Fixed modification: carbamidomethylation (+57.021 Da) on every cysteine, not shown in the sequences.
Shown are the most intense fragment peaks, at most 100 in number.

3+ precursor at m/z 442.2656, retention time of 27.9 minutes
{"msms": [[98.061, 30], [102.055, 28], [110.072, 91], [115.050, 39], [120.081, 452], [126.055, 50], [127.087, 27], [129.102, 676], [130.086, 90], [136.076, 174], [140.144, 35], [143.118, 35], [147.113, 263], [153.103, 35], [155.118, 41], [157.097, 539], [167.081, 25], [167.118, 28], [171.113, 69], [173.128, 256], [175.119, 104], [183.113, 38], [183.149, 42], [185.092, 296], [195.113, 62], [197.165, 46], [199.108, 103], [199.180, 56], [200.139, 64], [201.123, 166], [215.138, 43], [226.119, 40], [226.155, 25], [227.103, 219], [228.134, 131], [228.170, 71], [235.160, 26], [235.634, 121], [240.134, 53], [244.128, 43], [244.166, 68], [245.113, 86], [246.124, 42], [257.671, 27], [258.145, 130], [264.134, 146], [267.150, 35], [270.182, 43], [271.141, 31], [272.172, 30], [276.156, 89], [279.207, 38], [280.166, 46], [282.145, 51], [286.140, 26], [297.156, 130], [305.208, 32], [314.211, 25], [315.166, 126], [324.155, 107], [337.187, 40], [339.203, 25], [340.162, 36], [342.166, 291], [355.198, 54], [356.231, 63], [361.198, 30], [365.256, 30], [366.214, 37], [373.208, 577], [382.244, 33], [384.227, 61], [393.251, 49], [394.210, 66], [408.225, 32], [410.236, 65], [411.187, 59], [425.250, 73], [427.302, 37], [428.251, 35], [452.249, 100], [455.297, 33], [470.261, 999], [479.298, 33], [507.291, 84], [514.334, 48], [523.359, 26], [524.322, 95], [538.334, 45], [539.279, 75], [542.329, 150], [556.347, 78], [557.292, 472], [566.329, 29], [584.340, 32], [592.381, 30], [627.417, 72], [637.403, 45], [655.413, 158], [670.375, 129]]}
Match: VKGGLSIISPPEK - 0.99
Calculated monoisotopic mass: 1323.7762 Da
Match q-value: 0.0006
Neutral mass: 1323.775 Da
Identified fragments:
m/z 102.06: immonium E
m/z 129.10: y1-H2O
m/z 130.09: y1-NH3
m/z 147.11: y1
m/z 228.13: internal GGL
m/z 228.17: b2
m/z 235.63: y4²⁺
m/z 258.15: y2-H2O
m/z 264.13: internal SPP-H2O
m/z 276.16: y2
m/z 282.15: internal SPP
m/z 315.17: internal GGLS
m/z 324.16: internal PPE
m/z 355.20: y3-H2O
m/z 356.23: internal KGGL
m/z 373.21: y3
m/z 411.19: internal SPPE
m/z 427.30: a5
m/z 452.25: y4-H2O
m/z 455.30: b5
m/z 470.26: y4
m/z 514.33: a6
m/z 524.32: b6-H2O
m/z 539.28: y5-H2O
m/z 542.33: b6
m/z 557.29: y5
m/z 627.42: a7
m/z 637.40: b7-H2O
m/z 655.41: b7
m/z 670.38: y6

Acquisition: Cleaved with trypsin. The peptide ions were fragmented by HCD.